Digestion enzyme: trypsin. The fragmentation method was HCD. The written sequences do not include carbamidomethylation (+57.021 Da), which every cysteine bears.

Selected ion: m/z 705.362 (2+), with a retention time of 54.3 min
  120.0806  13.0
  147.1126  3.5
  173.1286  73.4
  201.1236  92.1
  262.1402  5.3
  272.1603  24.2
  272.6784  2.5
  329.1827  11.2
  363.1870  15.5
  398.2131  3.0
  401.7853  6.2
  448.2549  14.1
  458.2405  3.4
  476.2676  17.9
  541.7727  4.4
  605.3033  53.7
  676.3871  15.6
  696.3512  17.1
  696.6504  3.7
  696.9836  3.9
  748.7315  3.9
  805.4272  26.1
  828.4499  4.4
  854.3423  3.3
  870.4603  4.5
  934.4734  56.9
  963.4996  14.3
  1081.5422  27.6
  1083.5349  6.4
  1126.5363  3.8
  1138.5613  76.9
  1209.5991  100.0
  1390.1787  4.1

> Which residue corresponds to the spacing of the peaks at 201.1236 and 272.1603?
Here the gap is 71.0367, a match for alanine (A) with its residue mass of 71.0371.

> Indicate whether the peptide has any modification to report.
Yes. Modification(s): deamidation on Q6.

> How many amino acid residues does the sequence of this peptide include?
Residues: 13.

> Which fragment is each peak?
y1 (147.1126); y2 (262.1402); y3 (363.1870); y4 (476.2676); y6 (676.3871); y7 (805.4272); y8 (934.4734); y9 (1081.5422); y10 (1138.5613); y11 (1209.5991); b2 (201.1236); b3 (272.1603); b4 (329.1827); b5-H2O (458.2405); a2 (173.1286); precursor-H2O++ (696.3512); immonium F (120.0806)

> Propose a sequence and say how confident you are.
- SLAGFQ(deam)ESILTDK: high

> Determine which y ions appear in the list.
y1, y2, y3, y4, y6, y7, y8, y9, y10 and y11.

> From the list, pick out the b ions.
b2, b3 and b4.

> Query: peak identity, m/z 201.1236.
Identity of m/z 201.1236: b2 - the first 2 residues (SL), charge 1+.